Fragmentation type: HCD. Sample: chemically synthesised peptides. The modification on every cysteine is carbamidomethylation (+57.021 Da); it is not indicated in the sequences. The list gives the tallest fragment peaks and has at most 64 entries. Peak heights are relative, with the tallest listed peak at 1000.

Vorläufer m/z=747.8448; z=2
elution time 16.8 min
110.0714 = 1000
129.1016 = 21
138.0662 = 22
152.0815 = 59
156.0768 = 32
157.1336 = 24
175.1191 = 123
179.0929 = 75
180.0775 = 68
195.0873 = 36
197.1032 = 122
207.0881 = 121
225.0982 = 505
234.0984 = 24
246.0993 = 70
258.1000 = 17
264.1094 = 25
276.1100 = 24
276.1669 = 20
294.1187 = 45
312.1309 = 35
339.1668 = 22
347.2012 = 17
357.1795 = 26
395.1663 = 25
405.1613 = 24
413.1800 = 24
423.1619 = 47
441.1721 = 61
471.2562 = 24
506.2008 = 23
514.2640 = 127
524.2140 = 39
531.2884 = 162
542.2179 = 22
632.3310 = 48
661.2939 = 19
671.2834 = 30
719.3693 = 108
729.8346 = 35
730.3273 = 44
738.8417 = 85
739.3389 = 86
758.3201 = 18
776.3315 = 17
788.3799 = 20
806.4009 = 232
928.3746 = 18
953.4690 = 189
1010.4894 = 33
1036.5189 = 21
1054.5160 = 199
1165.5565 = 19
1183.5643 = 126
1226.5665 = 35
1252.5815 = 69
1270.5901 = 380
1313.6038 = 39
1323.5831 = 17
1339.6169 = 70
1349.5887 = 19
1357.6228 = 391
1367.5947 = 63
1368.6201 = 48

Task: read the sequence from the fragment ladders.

Since the precursor at m/z 747.8448 has charge 2+, its neutral mass is 1493.675 Da.

y ladder as read from the C-terminus, with water plus a proton (19.018) as the base:
y1 175.1191: +156.1013 = R
y2 276.1669: +101.0478 = T
y3 347.2012: +71.0343 = A
y5 531.2884: +184.0872 = possibly P + S
y6 632.3310: +101.0426 = T
y7 719.3693: +87.0383 = S
y8 806.4009: +87.0316 = S
y9 953.4690: +147.0681 = F
y10 1054.5160: +101.0470 = T
y11 1183.5643: +129.0483 = E
y12 1270.5901: +87.0258 = S
y13 1357.6228: +87.0327 = S
Last y -> MH+ (whole peptide): 137.06 = H

Here is the b series, read from the N-terminus and starting from a proton (1.007):
b2 225.0982: +224.0909 = possibly H + S
b3 312.1309: +87.0327 = S
b4 441.1721: +129.0412 = E
b5 542.2179: +101.0458 = T

Putting the steps together: HSSETFSST<184.0872>ATR. This is not a full sequence.

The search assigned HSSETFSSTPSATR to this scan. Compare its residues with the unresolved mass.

184.0872 = PS (calculated 184.085)
Total: 1493.675 Da calculated, 1493.675 Da from the precursor.

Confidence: 99%
Identified fragments: 110.0714: Imm-H, 175.1191: y1, 197.1032: a2, 207.0881: b2-H2O, 225.0982: b2, 276.1669: y2, 294.1187: b3-H2O, 312.1309: b3, 347.2012: y3, 357.1795: int TPSA, 405.1613: int SSET, 413.1800: a4, 423.1619: b4-H2O, 441.1721: b4, 514.2640: y5-NH3, 524.2140: b5-H2O, 531.2884: y5, 542.2179: b5, 632.3310: y6, 671.2834: b6-H2O, 719.3693: y7, 738.8417: p-H2O^2+, 739.3389: p-H2O^2+ isotope, 806.4009: y8, 953.4690: y9, 1054.5160: y10, 1165.5565: y11-H2O, 1183.5643: y11, 1252.5815: y12-H2O, 1270.5901: y12, 1339.6169: y13-H2O, 1357.6228: y13